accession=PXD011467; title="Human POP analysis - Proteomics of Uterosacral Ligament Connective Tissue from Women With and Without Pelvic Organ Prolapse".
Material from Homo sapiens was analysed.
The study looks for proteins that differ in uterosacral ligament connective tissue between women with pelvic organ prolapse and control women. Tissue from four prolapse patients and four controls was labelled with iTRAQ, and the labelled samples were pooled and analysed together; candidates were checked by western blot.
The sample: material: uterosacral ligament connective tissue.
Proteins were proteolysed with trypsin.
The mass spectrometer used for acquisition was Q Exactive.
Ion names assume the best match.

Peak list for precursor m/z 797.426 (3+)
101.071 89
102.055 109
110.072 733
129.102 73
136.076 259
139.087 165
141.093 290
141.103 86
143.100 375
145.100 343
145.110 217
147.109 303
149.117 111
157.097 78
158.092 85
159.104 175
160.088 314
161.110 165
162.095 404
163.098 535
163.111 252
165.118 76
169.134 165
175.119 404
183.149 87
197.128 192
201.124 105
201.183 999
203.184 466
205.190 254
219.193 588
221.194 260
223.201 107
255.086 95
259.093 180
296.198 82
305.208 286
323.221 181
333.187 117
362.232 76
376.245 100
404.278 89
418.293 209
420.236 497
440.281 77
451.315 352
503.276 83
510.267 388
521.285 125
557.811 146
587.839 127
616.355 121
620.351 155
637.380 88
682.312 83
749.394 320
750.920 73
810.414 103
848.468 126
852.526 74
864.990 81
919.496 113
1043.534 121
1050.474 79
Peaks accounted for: 175.12 [y1] | 510.27 [y4] | 682.31 [y6] | 557.81 [y7²⁺] | 420.24 [b1] | 521.29 [b2] | 620.35 [b3] | 749.39 [b4] | 848.47 [b5] | 919.50 [b6] | 158.09 [y1-NH3] | 503.28 [b2-H2O] | 102.06 [immonium E]
Assignment: (itraq8)-DTVEVALEDK(itraq8)GDSTFR
Confidence: almost certain, 99%
Modifications: an iTRAQ 8-plex tag on the N-terminus and an iTRAQ 8-plex tag on K10
Molecular formula: C89[13C]14H168N26[15N]2O36
Calculated mass: 2389.2586 Da
Intensity explained: 19%
Cleavages seen: 10 of 15
Source protein: Filamin-C (FLNC, Q14315)
Position in protein: 422-437
Organism: Homo sapiens
Observed mass: 2389.256 Da
Order not fixed by the main ion series: L7-D9, G11-D12, S13-F15